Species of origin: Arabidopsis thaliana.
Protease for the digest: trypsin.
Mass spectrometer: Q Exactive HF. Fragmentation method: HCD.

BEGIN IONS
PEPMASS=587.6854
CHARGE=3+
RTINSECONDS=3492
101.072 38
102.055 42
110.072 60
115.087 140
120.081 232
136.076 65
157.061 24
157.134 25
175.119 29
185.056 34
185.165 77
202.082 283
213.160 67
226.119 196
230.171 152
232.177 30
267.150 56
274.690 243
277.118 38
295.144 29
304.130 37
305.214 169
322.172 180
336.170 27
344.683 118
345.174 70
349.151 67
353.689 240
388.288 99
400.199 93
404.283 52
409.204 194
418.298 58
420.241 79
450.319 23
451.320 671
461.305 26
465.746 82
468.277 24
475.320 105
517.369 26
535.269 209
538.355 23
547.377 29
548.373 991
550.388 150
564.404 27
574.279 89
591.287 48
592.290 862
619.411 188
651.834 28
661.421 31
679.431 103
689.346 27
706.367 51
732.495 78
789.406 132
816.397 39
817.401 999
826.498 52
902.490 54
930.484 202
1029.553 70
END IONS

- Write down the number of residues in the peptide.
  Residues: 11.

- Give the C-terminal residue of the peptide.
  Residue: lysine (K).

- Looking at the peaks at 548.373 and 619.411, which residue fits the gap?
  The separation is 71.038, consistent with alanine (A) at residue mass 71.037.

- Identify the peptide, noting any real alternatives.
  {"(tmtpro)-DDGPQIVIAPK(tmtpro)": "very high"}

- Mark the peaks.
  817.401 (b5), 548.373 (y2), 592.290 (b3), 451.320 (y1), 274.690 (y2²⁺), 535.269 (b2), 930.484 (b6), 226.119 (internal PQ), 619.411 (y3), 305.214 (intact tag), 789.406 (a5), 574.279 (b3-H2O), 420.241 (b1), 732.495 (y4), 185.165 (internal IV-CO), 1029.553 (b7), 213.160 (internal IV), 902.490 (a6), 101.072 (immonium Q), 689.346 (b4)

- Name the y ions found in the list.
  y1, y2, y3 and y4.